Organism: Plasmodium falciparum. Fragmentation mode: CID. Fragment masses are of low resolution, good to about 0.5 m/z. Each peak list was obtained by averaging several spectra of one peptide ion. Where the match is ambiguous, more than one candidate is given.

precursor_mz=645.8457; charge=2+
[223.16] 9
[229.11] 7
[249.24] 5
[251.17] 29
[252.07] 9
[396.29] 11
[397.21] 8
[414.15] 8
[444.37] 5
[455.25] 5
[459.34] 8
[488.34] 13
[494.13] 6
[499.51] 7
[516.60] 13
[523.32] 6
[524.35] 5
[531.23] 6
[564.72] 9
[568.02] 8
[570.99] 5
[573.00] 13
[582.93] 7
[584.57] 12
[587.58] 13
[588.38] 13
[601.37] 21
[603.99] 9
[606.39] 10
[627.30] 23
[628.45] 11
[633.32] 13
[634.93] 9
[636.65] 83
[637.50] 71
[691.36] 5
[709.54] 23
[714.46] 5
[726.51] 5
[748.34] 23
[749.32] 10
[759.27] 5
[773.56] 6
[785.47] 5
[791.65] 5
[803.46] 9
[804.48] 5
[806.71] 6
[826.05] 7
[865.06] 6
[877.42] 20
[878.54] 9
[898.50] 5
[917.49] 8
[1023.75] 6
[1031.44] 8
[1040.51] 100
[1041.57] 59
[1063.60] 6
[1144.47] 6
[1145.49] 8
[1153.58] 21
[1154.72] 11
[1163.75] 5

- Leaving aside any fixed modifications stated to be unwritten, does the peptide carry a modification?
  No, none.

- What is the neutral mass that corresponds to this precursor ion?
  From (m/z − 1.00728) × 2 we get 1289.677 Da.

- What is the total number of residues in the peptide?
  10 residues.

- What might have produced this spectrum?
  HLYEFLNNIK - 0.99

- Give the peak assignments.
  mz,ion
488.34,y4
601.37,y5
748.34,y6
877.42,y7
1040.51,y8
1153.58,y9
251.17,b2
414.15,b3
803.46,b6
917.49,b7
459.34,b7++
1031.44,b8
1144.47,b9
573.00,b9++
396.29,b3-H2O
785.47,b6-H2O
223.16,a2
636.65,precursor-H2O++
749.32,y6 iso1
804.48,b6 iso1
878.54,y7 iso1
1041.57,y8 iso1
1154.72,y9 iso1

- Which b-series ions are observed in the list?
  b2, b3, b6, b7, b8 and b9.

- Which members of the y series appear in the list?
  y4, y5, y6, y7, y8 and y9.

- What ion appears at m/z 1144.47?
  The ion b9 accounts for m/z 1144.47: the first 9 residues (HLYEFLNNI), charge 1+.